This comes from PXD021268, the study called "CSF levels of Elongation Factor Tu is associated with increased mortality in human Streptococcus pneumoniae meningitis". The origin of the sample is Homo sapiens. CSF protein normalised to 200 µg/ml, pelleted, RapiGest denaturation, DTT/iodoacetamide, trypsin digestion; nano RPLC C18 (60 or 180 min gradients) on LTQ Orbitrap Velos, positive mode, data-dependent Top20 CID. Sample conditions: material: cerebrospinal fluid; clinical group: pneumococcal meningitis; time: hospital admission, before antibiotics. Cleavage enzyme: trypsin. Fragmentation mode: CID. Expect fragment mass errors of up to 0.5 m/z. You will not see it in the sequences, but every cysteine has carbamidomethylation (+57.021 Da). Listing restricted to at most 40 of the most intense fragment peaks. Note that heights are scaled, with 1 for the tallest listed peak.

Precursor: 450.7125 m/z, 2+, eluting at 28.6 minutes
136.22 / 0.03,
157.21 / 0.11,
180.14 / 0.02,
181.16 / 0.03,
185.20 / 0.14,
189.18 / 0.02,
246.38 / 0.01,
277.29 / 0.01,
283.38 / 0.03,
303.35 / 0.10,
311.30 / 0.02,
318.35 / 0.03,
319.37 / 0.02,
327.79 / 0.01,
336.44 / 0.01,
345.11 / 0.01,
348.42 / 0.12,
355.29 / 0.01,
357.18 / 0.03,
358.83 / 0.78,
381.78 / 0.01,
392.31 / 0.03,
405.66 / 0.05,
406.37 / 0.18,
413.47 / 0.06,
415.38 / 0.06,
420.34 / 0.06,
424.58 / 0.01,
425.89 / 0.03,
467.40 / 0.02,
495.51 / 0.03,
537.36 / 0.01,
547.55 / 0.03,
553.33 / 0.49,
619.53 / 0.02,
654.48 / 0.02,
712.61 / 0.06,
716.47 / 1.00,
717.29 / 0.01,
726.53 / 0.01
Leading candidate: LAYFCAR - 98%
Modified residues: only the fixed ones; Calculated mass: 899.4324 Da; Precursor mass error: -24.3 ppm; Source protein: Mediator of RNA polymerase II transcription subunit 12-like protein (MED12L, Q86YW9); Measured neutral mass: 899.410 Da; Stretches of unproven order: L1-A2, C5-R7
Ions assigned:
- 406.37: y3 +CAR
- 553.33: y4 +F
- 716.47: y5 +Y
- 358.83: y5²⁺
- 185.20: b2 +LA
- 348.42: b3 +Y
- 495.51: b4 +F
- 157.21: a2 or y1-H2O
- 136.22: Imm-Y
- 717.29: y5 isotope